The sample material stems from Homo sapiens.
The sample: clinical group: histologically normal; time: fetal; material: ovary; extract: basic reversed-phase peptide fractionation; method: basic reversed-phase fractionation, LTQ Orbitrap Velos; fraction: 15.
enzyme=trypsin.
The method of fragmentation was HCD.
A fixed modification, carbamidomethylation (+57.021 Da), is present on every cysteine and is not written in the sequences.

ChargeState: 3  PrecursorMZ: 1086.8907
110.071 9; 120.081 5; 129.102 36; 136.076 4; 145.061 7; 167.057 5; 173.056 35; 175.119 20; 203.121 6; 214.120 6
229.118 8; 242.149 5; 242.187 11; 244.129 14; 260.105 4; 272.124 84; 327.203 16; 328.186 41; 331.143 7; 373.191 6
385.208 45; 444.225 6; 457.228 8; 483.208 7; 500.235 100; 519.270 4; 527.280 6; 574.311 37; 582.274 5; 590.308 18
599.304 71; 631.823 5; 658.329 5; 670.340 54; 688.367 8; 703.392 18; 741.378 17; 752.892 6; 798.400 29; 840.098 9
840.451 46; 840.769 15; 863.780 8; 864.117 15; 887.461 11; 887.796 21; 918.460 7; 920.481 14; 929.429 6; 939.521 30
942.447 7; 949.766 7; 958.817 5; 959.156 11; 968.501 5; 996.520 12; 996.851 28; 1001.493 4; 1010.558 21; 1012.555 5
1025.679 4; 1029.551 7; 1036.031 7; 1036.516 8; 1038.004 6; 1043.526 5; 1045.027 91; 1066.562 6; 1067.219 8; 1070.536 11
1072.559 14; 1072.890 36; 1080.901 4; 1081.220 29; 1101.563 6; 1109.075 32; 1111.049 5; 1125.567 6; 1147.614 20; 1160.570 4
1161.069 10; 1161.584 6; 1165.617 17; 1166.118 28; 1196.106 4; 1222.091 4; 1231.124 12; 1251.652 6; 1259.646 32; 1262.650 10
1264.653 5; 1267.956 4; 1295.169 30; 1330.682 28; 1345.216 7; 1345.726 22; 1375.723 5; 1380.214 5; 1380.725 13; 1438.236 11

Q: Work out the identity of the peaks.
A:
- y1 +R, 175.119
- y4 +CIA, 519.270
- y5 +A, 590.308
- y6 +L, 703.392
- y7 +H, 840.451
- y8 +V, 939.521
- y9 +A, 1010.558
- y10 +H, 1147.614
- y10^2, 574.311
- y11 +D, 1262.650
- y11^2, 631.823
- y12 +I, 1375.723
- y12^2, 688.367
- y13^2 +E, 752.892
- y16^2 +TTE, 918.460
- y19^2 +PGV, 1045.027
- y20^2 +K, 1109.075
- y21^2 +I, 1165.617
- y23^2 +GM, 1259.646
- y24^2 +A, 1295.169
- y25^2 +A, 1330.682
- y26^2 +V, 1380.214
- y28^3 +LD, 996.520
- b1 +(+43.01)-E, 173.056
- b2 +V, 272.124
- b3 +L, 385.208
- b4 +D, 500.235
- b5 +V, 599.304
- b6 +A, 670.340
- b7 +A, 741.378
- b8 +G, 798.400
- b22^2, 1160.570
- y19-H2O^2, 1036.031
- y19-NH3^2, 1036.516
- a1, 145.061
- a2, 244.129
- precursor-NH3^3, 1081.220
- int LD, 229.118
- int VAA, 242.149
- int IK, 242.187
- int AGM, 260.105
- int VLD, 328.186
- int AAGM, 331.143
- int AGMI, 373.191
- Imm-H, 110.071
- y28^3 isotope, 996.851
- b22^2 isotope, 1161.069
- y21^2 isotope, 1166.118
- y26^2 isotope, 1380.725

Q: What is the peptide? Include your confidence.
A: (+43.01)-EVLDVAAGMIKPGVTTEEIDHAVHLACIAR (99%)